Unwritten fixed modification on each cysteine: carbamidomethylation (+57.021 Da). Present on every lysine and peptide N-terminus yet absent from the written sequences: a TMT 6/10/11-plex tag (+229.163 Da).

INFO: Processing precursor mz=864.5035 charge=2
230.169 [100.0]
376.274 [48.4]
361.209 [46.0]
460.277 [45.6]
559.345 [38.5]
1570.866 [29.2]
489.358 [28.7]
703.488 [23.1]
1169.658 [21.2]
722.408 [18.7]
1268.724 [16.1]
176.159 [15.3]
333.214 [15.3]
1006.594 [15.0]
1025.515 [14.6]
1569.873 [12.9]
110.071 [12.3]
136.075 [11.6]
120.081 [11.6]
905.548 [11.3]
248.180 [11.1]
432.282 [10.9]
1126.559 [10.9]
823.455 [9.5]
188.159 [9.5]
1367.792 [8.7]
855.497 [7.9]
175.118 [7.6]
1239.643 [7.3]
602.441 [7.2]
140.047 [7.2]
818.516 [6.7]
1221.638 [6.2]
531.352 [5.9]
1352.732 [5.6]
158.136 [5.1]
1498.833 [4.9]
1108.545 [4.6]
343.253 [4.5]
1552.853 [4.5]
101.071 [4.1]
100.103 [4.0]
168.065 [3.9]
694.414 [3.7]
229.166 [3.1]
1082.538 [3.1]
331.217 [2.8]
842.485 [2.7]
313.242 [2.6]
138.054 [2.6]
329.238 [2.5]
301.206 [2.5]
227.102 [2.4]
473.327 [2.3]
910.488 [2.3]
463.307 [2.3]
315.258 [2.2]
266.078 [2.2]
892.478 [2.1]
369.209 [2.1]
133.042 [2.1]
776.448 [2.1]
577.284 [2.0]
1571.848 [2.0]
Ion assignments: {"y1 +K": 376.274, "y2 +L": 489.358, "y3 +I": 602.441, "y4 +T": 703.488, "y5 +D": 818.516, "y6 +S": 905.548, "y7 +T": 1006.594, "y8 +Y": 1169.658, "y9 +V": 1268.724, "y10 +V": 1367.792, "b1 +M": 361.209, "b2 +V": 460.277, "b3 +V": 559.345, "b4 +Y": 722.408, "b5 +T": 823.455, "b6 +S": 910.488, "b7 +D": 1025.515, "b8 +T": 1126.559, "b9 +I": 1239.643, "b10 +L": 1352.732, "b6-18": 892.478, "b8-18": 1108.545, "b9-18": 1221.638, "a1": 333.214, "a2": 432.282, "a3": 531.352, "a4": 694.414, "precursor-18^2": 855.497, "Imm-Y": 136.075, "cleaved tag": 230.169}
Shortlist:
* MVVYTSDTILK [0.99]
Modifications: only the fixed ones
Precursor mass error: -1.2 ppm
Matched intensity: 74%
Bonds covered: 10 of 10
Species: Nematostella vectensis
Observed mass: 1726.992 Da

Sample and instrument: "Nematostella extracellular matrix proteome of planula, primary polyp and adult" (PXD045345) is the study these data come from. The sample under study is from Nematostella vectensis. Mesoglea decellularized with N-lauryl-sarcosinate and water washes; proteins solubilized in 1 M DTT at 90 °C, TCA precipitated, SP3 trypsin digestion, TMT10plex labelling pooled as TMT9plex, offline high pH RP fractionation, LC-MS/MS on Q Exactive. Sample conditions: material: decellularized mesoglea (extracellular matrix). Digestion enzyme: trypsin. The peptides were measured on Q Exactive.